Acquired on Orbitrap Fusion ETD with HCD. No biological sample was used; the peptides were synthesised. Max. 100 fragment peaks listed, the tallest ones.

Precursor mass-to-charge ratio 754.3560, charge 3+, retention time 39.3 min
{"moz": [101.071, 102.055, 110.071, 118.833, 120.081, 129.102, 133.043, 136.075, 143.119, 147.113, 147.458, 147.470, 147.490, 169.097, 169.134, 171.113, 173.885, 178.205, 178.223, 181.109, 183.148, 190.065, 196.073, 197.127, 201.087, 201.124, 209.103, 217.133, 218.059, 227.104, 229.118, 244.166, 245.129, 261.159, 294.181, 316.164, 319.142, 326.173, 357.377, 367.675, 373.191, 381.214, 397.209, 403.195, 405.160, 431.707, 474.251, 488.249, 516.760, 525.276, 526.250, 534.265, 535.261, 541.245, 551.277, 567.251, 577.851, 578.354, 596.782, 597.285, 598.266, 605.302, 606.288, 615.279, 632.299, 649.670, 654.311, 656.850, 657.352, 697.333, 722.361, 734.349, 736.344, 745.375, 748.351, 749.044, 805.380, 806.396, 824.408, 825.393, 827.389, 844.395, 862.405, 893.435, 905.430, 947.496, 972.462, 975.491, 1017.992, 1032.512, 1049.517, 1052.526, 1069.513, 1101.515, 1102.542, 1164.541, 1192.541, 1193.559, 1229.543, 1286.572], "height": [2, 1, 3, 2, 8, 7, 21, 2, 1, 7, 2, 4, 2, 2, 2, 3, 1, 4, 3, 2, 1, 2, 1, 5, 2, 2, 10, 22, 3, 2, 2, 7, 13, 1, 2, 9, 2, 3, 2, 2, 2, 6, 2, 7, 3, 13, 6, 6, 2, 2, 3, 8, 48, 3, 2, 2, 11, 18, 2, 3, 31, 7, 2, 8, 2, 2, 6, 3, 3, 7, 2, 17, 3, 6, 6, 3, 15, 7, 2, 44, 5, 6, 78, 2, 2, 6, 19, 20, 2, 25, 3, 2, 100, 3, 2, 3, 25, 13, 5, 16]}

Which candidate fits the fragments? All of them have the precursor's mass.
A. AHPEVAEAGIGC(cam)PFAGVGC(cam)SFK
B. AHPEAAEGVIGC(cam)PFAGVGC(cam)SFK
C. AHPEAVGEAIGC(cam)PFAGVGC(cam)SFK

A, namely AHPEVAEAGIGC(cam)PFAGVGC(cam)SFK. Matched b and y ions per candidate: 27 for A, 22 for B and 23 for C.

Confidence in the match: 0.99
Fragment annotation: 102.055 -> imm E, 110.071 -> imm H, 120.081 -> imm F, 129.102 -> y1-H2O, 133.043 -> imm C(cam), 143.119 -> int VA-CO, 147.113 -> y1, 171.113 -> int VA, 181.109 -> a2, 190.065 -> int GC(cam)-CO, 201.087 -> int AE, 201.124 -> int EV-CO, 209.103 -> b2, 217.133 -> int PF-CO, 218.059 -> int GC(cam), 227.104 -> int PE, 229.118 -> int EV, 245.129 -> int PF, 294.181 -> y2, 316.164 -> int PFA, 326.173 -> int PEV, 367.675 -> b7 2+, 373.191 -> int PFAG, 381.214 -> y3, 397.209 -> int PEVA, 403.195 -> b8 2+, 405.160 -> int C(cam)PF, 431.707 -> b9 2+, 488.249 -> b10 2+, 516.760 -> b11 2+, 526.250 -> int PEVAE, 534.265 -> b5, 535.261 -> y10 2+, 541.245 -> y4, 597.285 -> int PEVAEA, 598.266 -> y5, 605.302 -> b6, 615.279 -> y11 2+, 697.333 -> y6, 734.349 -> b7, 736.344 -> y7-H2O, 748.351 -> parent-H2O 3+, 805.380 -> b8, 806.396 -> b8 iso1, 825.393 -> y8, 844.395 -> b9-H2O, 862.405 -> b9, 947.496 -> a10, 972.462 -> y9, 975.491 -> b10, 1032.512 -> b11, 1069.513 -> y10, 1164.541 -> a12, 1192.541 -> b12, 1193.559 -> b12 iso1, 1229.543 -> y11, 1286.572 -> y12